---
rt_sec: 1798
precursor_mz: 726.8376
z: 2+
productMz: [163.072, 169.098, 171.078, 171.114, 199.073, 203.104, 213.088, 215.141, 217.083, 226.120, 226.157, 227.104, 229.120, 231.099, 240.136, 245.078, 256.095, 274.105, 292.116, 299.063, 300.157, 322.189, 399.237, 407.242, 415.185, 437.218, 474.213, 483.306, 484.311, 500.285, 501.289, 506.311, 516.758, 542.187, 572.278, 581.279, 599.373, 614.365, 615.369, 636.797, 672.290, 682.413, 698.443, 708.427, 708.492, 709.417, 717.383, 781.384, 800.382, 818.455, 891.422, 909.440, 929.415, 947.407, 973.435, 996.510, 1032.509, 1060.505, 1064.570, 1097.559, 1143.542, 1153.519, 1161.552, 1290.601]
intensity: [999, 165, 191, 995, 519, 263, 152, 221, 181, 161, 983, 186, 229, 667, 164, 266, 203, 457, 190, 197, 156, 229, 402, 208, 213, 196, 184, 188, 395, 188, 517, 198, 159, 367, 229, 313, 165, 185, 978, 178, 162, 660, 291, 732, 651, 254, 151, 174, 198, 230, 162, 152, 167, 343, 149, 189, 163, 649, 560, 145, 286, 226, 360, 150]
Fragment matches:
163.072,y2 +SG
292.116,y3 +E
781.384,y7
909.440,y8 +Q
1153.519,y10 +DE
171.114,b2 +GL
300.157,b3 +E
415.185,b4 +D
672.290,b6 +EQ
800.382,b7 +K
474.213,b8++ +M(+15.99)
1060.505,b9 +L
1161.552,b10 +T
581.279,b10++
1290.601,b11 +E
274.105,y3-H2O
717.383,y7-CH4SO
891.422,y8-H2O
929.415,b8-H2O
996.510,b9-CH4SO
1097.559,b10-CH4SO
1143.542,b10-H2O
572.278,b10-H2O++
636.797,b11-H2O++
1032.509,a9
Best candidate: GLEDEQKM(+15.99)LTESG (prob. 0.99)
Modified residues: oxidation on M8
Elemental formula: C58H97N15O26S
Monoisotopic mass: 1451.6450 Da
Precursor mass error: +10.8 ppm
Bond coverage: 10 of 12
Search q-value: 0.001
Precursor neutral mass: 1451.661 Da

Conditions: Derived from Homo sapiens. The study asks how aberrant SUMOylation shapes the HLA class-I immunopeptidome of lymphoma and other cancer cells. A panel of lymphoma cell lines was profiled by HLA-I ligandomics, and selected lines were treated with the SUMOylation inhibitor subasumstat (TAK-981), IFN-gamma or both. This deposit holds a single HLA class-I ligand run from one untreated panel cell line. The sample: strain: Karpas-1106P; material: cells (cell line); health: primary mediastinal large B-cell lymphoma; extract: HLA class-I bound peptides (W6/32 immunopurification). These peptides were analyzed without prior protease digestion. Fragmentation by HCD; spectra measured on Q Exactive.